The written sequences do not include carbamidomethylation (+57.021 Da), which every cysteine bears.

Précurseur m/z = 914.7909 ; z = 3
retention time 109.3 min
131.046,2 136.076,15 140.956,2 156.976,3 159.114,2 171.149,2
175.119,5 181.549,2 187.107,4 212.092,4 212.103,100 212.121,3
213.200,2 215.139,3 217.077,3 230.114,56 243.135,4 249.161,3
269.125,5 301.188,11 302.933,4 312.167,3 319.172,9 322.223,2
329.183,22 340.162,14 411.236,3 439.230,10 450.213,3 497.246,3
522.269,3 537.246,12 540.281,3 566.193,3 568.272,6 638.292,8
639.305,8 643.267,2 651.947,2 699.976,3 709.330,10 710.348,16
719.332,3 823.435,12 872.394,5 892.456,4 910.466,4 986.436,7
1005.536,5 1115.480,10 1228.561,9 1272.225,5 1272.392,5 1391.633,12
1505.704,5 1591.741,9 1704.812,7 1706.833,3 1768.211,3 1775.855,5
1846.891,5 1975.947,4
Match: [Carbamyl]-SVVPGGGAVEAALSIYLENYATSMGSR
P(correct): 90%
Calculated mass: 2741.3330 Da
Precursor error: +6.5 ppm
Share of listed intensity explained: 73%
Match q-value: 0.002
From protein: T-complex protein 1 subunit alpha (TCP1, P17987)
Annotation: 131.046 = b1, 136.076 = Y immonium, 175.119 = y1, 212.103 = b2-18, 215.139 = LE-28 internal, 230.114 = b2, 243.135 = LE internal, 269.125 = y5^2+, 301.188 = a3, 319.172 = y3, 329.183 = b3, 340.162 = PGGGA internal, 439.230 = PGGGAV internal, 450.213 = y4, 522.269 = b6-18, 537.246 = y5, 540.281 = b6, 638.292 = y6, 709.330 = y7, 872.394 = y8, 986.436 = y9, 1115.480 = y10, 1228.561 = y11, 1391.633 = y12, 1591.741 = y14, 1704.812 = y15, 1775.855 = y16, 1846.891 = y17, 1975.947 = y18

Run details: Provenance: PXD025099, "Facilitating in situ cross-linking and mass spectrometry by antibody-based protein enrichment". Taxonomy: Homo sapiens. Recorded for this sample: material: cells; treatment: in situ cross-linking with DSS; extract: anti-CCT antibody immunoprecipitation. Protein digestion was performed with trypsin. Fragmentation by HCD; spectra measured on Q Exactive HF.